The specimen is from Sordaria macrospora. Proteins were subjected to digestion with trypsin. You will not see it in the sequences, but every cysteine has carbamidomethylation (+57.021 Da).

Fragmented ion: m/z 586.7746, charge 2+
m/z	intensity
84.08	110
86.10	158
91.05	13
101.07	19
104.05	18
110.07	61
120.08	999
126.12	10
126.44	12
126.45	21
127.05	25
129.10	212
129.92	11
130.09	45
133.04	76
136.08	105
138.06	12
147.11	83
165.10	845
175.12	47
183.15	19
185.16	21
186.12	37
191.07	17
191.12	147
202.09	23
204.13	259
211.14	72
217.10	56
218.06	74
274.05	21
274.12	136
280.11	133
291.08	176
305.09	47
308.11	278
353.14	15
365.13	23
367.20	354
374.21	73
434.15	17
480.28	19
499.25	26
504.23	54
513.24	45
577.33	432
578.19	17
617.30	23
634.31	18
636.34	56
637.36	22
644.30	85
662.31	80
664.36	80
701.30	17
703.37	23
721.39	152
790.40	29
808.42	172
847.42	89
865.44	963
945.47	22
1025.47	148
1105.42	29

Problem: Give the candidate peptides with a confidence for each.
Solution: FCGSGSPLYGK
Conf.: confident
Alternatives: nothing close

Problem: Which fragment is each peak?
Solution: 120.08 -> imm(F), 865.44 -> y9+, 577.33 -> y5+, 367.20 -> y3+, 308.11 -> b2+, 204.13 -> y2+, 129.10 -> y1-H2O+, 808.42 -> y8+, 86.10 -> imm(L/I), 721.39 -> y7+, 1025.47 -> y10+, 280.11 -> a2+, 84.08 -> imm(K-NH3), 136.08 -> imm(Y), 847.42 -> y9-H2O+, 147.11 -> y1+, 664.36 -> y6+, 133.04 -> imm(C(cam)), 218.06 -> CG internal, 374.21 -> PLY internal, 211.14 -> PL internal, 504.23 -> y10-H2O++, 305.09 -> CGS internal, 513.24 -> y10++, 130.09 -> y1-NH3+, 186.12 -> y2-H2O+, 790.40 -> y8-H2O+, 365.13 -> b3+, 703.37 -> y7-H2O+, 480.28 -> y4+, 183.15 -> PL-CO internal, 434.15 -> b4-H2O+

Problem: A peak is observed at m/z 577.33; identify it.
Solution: Identity of m/z 577.33: y5+ - the last 5 residues (PLYGK), charge 1+.

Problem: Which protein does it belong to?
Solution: Uncharacterized protein (SMACR_00005, A0A8S8ZEJ3), residues 144 to 154.

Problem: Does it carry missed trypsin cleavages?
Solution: No site was missed.